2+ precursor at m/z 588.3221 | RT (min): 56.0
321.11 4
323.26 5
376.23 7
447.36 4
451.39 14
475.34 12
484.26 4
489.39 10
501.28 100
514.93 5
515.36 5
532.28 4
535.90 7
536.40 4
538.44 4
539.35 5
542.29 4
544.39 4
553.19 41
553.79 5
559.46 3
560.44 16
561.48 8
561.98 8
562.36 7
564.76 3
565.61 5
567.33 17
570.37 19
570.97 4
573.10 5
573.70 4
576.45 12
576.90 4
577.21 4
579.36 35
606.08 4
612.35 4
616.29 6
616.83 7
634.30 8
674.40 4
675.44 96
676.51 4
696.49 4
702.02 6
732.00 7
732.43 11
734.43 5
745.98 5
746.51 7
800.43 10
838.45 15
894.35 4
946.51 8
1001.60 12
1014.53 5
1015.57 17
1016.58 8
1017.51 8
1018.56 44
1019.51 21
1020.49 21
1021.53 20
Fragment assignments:
ion	m/z
b1	376.23
b2	447.36
y3-NH3	484.26
y3	501.28
b3	560.44
p-H2O 2+	579.36
y4	616.29
b4	675.44
b4 M+1	676.51
y6	800.43
b5	838.45
b6	1001.60
Top hit: [+304.2071]-AAIDYYR (99%)
Modified residues: a TMTpro tag on the N-terminus | Theoretical neutral mass: 1174.6307 Da | Cleavages seen: 6 of 6 | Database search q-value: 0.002 | Protein: Putative aminotransferase (KY5_6710c, A0A291QJI4) | Protein positions: 334-340 | Taxon: Streptomyces formicae | Measured neutral mass: 1174.630 Da | Termini: one end was not made by the enzyme | Order not fixed by the main ion series: none

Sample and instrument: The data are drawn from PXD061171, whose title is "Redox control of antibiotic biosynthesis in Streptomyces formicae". organism=Streptomyces formicae. Sample details: material: whole-cell biomass; medium: SFM agar; time: 5 days growth. Proteins were cut into peptides with trypsin. Spectra were recorded on Orbitrap Eclipse using CID fragmentation. MS2 resolution: low (0.5 m/z tolerance).